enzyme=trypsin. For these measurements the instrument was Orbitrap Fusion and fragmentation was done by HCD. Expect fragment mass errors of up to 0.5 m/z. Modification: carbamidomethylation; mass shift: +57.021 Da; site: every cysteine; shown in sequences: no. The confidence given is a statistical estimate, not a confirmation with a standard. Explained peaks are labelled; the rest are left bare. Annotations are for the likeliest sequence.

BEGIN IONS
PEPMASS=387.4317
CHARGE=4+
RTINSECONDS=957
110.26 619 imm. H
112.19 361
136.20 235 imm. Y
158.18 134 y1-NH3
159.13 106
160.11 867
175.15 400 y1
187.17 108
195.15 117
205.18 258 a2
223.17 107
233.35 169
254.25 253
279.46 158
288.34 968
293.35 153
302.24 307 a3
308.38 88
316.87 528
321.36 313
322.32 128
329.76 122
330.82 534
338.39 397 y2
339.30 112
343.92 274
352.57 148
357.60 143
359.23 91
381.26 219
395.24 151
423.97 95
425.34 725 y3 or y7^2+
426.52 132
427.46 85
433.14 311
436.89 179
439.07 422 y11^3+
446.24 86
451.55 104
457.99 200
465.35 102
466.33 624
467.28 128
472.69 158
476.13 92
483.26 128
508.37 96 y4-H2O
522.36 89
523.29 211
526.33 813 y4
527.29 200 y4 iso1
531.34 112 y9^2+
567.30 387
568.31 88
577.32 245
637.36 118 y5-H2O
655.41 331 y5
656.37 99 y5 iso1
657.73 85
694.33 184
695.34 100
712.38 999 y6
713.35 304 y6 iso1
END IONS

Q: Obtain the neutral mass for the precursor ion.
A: From (m/z − 1.00728) × 4 we get 1545.698 Da.

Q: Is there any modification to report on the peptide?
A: None.

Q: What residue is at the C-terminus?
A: Arginine, symbol R.

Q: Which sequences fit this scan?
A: MTPRPDHGETSYR
Estimated probability: 99%

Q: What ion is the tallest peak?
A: m/z 712.38 is due to y6, that is, the last 6 residues (GETSYR), charge 1+.

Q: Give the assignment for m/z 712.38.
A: You are looking at y6 at m/z 712.38, which corresponds to the last 6 residues (GETSYR), charge 1+.

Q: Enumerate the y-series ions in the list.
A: y1, y2, y4, y5, y6, y9 and y11.

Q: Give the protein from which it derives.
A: SDR family oxidoreductase (N4G62_01790, A0ABU5LLE8, Sphingomonas sanguinis), residues 30 to 42.